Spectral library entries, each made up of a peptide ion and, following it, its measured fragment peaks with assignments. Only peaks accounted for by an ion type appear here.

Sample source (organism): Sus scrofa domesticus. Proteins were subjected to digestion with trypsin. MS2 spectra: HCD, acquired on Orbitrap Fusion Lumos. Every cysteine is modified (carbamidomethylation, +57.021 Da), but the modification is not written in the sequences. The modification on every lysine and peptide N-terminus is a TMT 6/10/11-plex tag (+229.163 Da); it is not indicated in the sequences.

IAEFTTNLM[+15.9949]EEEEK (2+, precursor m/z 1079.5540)
120.081 : 16 Imm-F | 201.087 : 24 AE internal | 216.097 : 24 TN internal |
230.170 : 999 intact tag | 249.123 : 20 FT internal | 311.171 : 16 TNL-H2O internal |
315.259 : 266 a1+ | 329.181 : 18 TNL internal | 343.254 : 297 b1+ |
376.276 : 191 y1+ | 386.296 : 41 a2+ | 414.291 : 252 b2+ |
505.318 : 114 y2+ | 515.339 : 120 a3+ | 543.334 : 412 b3+ |
616.351 : 18 y3-H2O+ | 634.360 : 76 y3+ | 662.407 : 87 a4+ |
690.402 : 148 b4+ | 745.392 : 21 y4-H2O+ | 763.402 : 59 y4+ |
763.454 : 32 a5+ | 773.438 : 38 b5-H2O+ | 791.449 : 89 b5+ |
864.502 : 22 a6+ | 874.433 : 33 y5-H2O+ | 874.487 : 34 b6-H2O+ |
892.443 : 41 y5+ | 892.498 : 45 b6+ | 975.481 : 65 y6-CH4SO+ |
978.544 : 35 a7+ | 988.528 : 28 b7-H2O+ | 1006.539 : 98 b7+ |
1088.566 : 24 y7-CH4SO+ | 1119.622 : 19 b8+ | 1202.611 : 13 y8-CH4SO+
Estimated confidence: very strong

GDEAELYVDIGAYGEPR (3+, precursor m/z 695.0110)
136.076 : 499 Imm-Y | 158.092 : 115 y1-NH3+ | 175.119 : 417 y1+ |
230.170 : 999 intact tag | 255.145 : 201 y2-NH3+ | 272.172 : 298 y2+ |
602.299 : 156 b4+ | 703.346 : 146 a5+ | 731.341 : 741 b5+ |
749.357 : 285 y7+ | 844.425 : 525 b6+ | 862.441 : 138 y8+ |
977.469 : 135 y9+
Estimated confidence: very strong